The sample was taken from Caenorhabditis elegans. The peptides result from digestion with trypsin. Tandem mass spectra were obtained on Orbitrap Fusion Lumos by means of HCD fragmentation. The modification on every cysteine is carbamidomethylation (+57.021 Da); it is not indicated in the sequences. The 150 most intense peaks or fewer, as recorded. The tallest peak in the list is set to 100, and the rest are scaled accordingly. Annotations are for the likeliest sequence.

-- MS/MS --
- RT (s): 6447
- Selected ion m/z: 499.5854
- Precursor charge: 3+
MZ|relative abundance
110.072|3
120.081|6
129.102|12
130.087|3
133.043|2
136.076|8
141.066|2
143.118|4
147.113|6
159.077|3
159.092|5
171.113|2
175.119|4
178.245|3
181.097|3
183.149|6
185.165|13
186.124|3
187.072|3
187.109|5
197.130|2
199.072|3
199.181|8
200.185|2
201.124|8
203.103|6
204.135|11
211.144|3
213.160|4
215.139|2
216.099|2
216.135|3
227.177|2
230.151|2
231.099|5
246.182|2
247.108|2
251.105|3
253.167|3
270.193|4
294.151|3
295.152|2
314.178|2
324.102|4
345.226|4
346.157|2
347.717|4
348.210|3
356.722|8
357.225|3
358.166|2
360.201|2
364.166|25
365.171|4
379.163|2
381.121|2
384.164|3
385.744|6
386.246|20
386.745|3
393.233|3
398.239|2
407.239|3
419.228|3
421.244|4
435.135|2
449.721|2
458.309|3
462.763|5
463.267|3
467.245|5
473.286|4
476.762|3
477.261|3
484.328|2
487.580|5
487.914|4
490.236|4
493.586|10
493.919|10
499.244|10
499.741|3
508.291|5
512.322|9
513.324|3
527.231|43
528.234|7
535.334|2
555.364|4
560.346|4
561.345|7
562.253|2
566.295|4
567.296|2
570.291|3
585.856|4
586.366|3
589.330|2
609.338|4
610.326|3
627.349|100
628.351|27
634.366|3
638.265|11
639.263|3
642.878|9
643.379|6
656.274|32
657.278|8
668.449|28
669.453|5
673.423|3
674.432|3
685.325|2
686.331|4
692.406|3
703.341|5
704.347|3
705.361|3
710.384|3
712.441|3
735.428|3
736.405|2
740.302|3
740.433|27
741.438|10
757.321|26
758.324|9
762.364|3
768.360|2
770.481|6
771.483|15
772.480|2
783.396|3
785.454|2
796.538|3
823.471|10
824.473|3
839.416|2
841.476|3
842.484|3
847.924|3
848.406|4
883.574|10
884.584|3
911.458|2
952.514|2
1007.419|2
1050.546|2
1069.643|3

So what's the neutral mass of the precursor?
Multiplying (m/z − 1.00728) by 3 gives a neutral mass of 1495.734 Da.

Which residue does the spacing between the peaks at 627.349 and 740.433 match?
Gap of 113.084 observed, consistent with residue mass 113.084 for leucine or isoleucine (L/I).

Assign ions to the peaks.
147.113: y_1 +K, 204.135: y_2 +G, 364.166: y_3 +C, 527.231: y_4 +Y, 656.274: y_5 +E, 757.321: y_6 +T, 379.163: y_6 2+, 270.193: b_2 +LR, 512.322: b_4 +LE, 627.349: b_5 +D, 314.178: b_5 2+, 740.433: b_6 +L, 841.476: b_7 +T, 421.244: b_7 2+, 129.102: y_1-H2O, 130.087: y_1-NH3, 186.124: y_2-H2O, 187.109: y_2-NH3, 346.157: y_3-H2O, 638.265: y_5-H2O, 740.302: y_6-NH3, 253.167: b_2-NH3, 609.338: b_5-H2O, 610.326: b_5-NH3, 823.471: b_7-H2O, 952.514: b_8-H2O, 476.762: b_8-H2O 2+, 484.328: a_4, 712.441: a_6, 493.586: precursor-H2O 3+, 197.130: int(LT-H2O), 203.103: int(TE-CO), 215.139: int(LT), 231.099: int(TE), 324.102: int(YC), 381.121: int(YCG), 133.043: imm. C(cam), 136.076: imm. Y, 365.171: y_3 isotope, 477.261: b_8-H2O 2+ isotope, 493.919: precursor-H2O 3+ isotope, 513.324: b_4 isotope, 528.234: y_4 isotope, 628.351: b_5 isotope, 639.263: y_5-H2O isotope, 657.278: y_5 isotope, 741.438: b_6 isotope, 758.324: y_6 isotope, 824.473: b_7-H2O isotope, 842.484: b_7 isotope

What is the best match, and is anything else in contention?
LRLEDLTEYCGK, 99%
Further peaks fit a co-eluting peptide: LVNTWSKPIIIGR, charge 3, m/z 499.64; its peaks: 175.119: y_1, 213.160: b_2, 345.226: y_3, 458.309: y_4, 668.449: y_6, 796.538: y_7, 883.574: y_8